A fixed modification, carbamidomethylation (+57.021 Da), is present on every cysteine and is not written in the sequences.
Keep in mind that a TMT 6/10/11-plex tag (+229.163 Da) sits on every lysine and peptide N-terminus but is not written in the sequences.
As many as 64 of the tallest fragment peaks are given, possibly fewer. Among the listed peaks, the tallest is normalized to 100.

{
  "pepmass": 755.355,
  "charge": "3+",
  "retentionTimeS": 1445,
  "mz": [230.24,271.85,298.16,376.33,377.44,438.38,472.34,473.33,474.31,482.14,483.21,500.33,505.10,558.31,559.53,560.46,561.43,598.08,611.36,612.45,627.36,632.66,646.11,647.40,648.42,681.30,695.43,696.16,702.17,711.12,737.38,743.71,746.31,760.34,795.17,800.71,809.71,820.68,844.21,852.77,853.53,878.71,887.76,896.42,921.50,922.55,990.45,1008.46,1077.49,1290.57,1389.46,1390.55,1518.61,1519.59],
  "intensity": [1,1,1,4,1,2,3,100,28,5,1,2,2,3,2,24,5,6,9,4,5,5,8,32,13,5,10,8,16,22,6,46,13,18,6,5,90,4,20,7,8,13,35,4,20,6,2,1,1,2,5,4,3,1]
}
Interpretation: AEQS[+79.9663]PVSS[+79.9663]DVEVSSPK
Confidence in the match: 75%
Close rivals: AEQS[+79.9663]PVS[+79.9663]SDVEVSSPK (prob. 25%)
The site of the modification is ambiguous.
Organism: Homo sapiens
Fragment annotation (best match): y1+ (376.33), y1+ iso1 (377.44), y2+ (473.33), y2+ iso1 (474.31), b3+ (558.31), y3+ (560.46), y3+ iso1 (561.43), b4-H3PO4+ (627.36), b9++ or b10-H3PO4++ (646.11), y4+ (647.40), y4+ iso1 (648.42), b10++ (695.43), b11-H3PO4++ (711.12), y5+ (746.31), b12++ (809.71), b13++ (852.77), b14-H2O++ (887.76), b6+ (921.50), b6+ iso1 (922.55), b7-H2O+ (990.45), b7+ (1008.46), b8-H3PO4+ (1077.49), b9+ (1290.57), b10+ (1389.46), b10+ iso1 (1390.55), b11+ (1518.61)

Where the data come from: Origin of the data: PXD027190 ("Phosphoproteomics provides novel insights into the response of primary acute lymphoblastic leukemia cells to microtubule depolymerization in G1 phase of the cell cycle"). organism=Homo sapiens. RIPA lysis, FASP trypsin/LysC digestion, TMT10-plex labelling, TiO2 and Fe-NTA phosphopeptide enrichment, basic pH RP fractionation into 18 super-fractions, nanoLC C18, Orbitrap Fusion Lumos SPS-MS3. Recorded for this sample: strain: ALL-5 primary acute lymphoblastic leukemia cells; material: cells (G1 phase, elutriated); health: acute lymphoblastic leukemia; medium: Iscove's Modified Dulbecco's Medium with supplements; extract: phosphopeptide enriched (TiO2 and Fe-NTA). Peptides were generated by digestion with trypsin. Spectra were acquired on Orbitrap Fusion Lumos. Fragments were measured at unit resolution, so match them within 0.5 m/z.